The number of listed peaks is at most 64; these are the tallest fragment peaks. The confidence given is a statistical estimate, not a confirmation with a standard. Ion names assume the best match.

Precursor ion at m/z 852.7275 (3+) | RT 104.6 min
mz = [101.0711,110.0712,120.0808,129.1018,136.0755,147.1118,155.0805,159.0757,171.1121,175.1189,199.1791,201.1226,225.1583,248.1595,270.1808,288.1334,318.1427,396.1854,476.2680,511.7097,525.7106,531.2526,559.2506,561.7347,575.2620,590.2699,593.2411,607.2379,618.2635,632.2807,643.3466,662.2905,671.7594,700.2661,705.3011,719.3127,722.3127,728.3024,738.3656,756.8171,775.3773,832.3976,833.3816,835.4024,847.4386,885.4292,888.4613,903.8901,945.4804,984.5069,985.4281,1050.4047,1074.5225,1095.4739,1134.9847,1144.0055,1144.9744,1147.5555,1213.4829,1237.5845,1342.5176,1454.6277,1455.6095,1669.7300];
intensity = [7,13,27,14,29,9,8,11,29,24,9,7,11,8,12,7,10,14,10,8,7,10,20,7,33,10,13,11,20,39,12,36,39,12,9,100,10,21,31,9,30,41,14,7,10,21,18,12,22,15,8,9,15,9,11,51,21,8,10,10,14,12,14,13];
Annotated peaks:
- 101.0711: immonium Q
- 110.0712: immonium H
- 136.0755: immonium Y
- 155.0805: int(PG)
- 171.1121: b_2
- 175.1189: y_1
- 201.1226: int(IS)
- 270.1808: b_3
- 288.1334: y_4^2
- 318.1427: int(PGY)
- 575.2620: y_4
- 618.2635: int(PGYYH)
- 632.2807: y_5
- 705.3011: int(PGYYHS)
- 719.3127: y_6
- 832.3976: y_7
- 903.8901: y_15^2
- 945.4804: y_8
- 985.4281: y_16^2
- 1074.5225: y_9
- 1095.4739: y_18^2
- 1134.9847: y_19-H2O^2
- 1144.0055: y_19^2
- 1237.5845: y_10
- 1454.6277: y_12
- 1669.7300: y_14
Leading candidate: LGVPGYYHSQGC(+57.02)YELISGPMD(+57.02)R [0.55]; alternatively LGVPGYYHSQGC(+57.02)YELISGPM(+57.02)DR [0.20]

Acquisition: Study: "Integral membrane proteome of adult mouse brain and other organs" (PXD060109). Sample from Mus musculus. Sample conditions: genotype: wild type; material: bladder; extract: integral membrane fraction (carbonate-extracted); time: adult. Proteins were subjected to digestion with trypsin.